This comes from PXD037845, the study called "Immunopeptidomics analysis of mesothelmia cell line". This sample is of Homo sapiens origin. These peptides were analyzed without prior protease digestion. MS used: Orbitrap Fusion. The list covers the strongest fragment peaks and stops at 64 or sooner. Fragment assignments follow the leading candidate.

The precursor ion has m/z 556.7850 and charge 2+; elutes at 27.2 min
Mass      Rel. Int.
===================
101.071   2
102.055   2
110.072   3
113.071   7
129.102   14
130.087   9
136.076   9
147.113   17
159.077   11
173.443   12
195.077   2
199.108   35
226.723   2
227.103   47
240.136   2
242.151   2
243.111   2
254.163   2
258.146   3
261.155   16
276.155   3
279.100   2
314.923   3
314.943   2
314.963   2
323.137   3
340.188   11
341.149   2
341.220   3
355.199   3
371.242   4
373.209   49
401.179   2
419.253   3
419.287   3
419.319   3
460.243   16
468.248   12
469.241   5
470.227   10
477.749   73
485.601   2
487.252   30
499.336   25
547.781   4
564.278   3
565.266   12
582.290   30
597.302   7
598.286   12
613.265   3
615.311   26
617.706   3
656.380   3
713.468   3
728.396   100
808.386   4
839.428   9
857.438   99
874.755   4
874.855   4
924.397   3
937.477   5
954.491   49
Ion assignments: 147.113 -> y1 +K; 276.155 -> y2 +E; 373.209 -> y3 +P; 487.252 -> y4 +N; 615.311 -> y5 +Q; 728.396 -> y6 +L; 857.438 -> y7 +E; 954.491 -> y8 +P; 477.749 -> y8 2+; 159.077 -> b2 +GT; 129.102 -> y1-H2O; 130.087 -> y1-NH3; 258.146 -> y2-H2O; 355.199 -> y3-H2O; 469.241 -> y4-H2O; 470.227 -> y4-NH3; 597.302 -> y5-H2O; 598.286 -> y5-NH3; 839.428 -> y7-H2O; 547.781 -> prec-H2O 2+; 199.108 -> TP internal; 227.103 -> PE internal; 242.151 -> LQ internal; 243.111 -> QN internal; 323.137 -> NPE-H2O internal; 340.188 -> PEL internal; 341.149 -> NPE internal; 468.248 -> PELQ internal; 582.290 -> PELQN internal; 101.071 -> immonium Q; 102.055 -> immonium E
First choice: GTPELQNPEK (high, 99%)
PTMs: none
Molecular formula: C47H77N13O18
Theoretical neutral mass: 1111.5510 Da
Precursor error: +4.0 ppm
Matched intensity: 80%
Cleavages seen: 8 of 9
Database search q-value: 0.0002
Measured neutral mass: 1111.555 Da